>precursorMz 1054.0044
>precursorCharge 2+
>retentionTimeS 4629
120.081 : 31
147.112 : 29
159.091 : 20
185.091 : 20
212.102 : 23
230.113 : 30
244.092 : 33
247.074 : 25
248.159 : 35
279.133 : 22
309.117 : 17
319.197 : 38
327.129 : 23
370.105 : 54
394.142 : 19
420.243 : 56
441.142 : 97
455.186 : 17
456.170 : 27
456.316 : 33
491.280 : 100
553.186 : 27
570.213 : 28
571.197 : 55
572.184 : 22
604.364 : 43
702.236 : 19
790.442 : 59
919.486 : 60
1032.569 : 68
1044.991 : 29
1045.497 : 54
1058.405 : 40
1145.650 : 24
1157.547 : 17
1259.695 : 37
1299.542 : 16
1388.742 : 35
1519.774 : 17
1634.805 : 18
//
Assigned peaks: 147.112 = y1 +K, 248.159 = y2 +T, 319.197 = y3 +A, 420.243 = y4 +T, 491.280 = y5 +A, 604.364 = y6 +I, 790.442 = y7 +W, 919.486 = y8 +E, 1032.569 = y9 +L, 1145.650 = y10 +L, 1259.695 = y11 +N, 1388.742 = y12 +E, 1519.774 = y13 +M, 1634.805 = y14 +D, 230.113 = b2 +QT, 212.102 = b2-H2O, 327.129 = b3-NH3, 455.186 = b4-H2O, 456.170 = b4-NH3, 570.213 = b5-H2O, 571.197 = b5-NH3, 702.236 = b6-NH3, 1058.405 = b9-NH3, 1299.542 = b11-H2O, 1044.991 = prec-H2O^2, 244.092 = internal NE, 247.074 = internal DM, 159.091 = imm. W, 1045.497 = prec-H2O^2 M+1
Top hit: QTNEDMENLLEWIATATK
Confidence in the match: 99%
Mods: none | Molecular formula: C90H143N23O33S | Precursor mass error: +0.1 ppm | Backbone bonds with an ion: 15 of 17 | Stretches of unproven order: Q1-T2, N3-E4

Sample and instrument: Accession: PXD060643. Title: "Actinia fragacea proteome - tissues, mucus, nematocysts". Sample species: Actinia fragacea. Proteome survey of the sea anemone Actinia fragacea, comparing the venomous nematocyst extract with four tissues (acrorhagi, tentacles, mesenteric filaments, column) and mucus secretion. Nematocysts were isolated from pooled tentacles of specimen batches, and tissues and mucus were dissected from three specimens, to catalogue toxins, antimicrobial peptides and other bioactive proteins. Sample conditions: material: nematocysts; extract: SDT buffer protein extract, trypsin digest. Digestion: trypsin. Run on Q Exactive HF.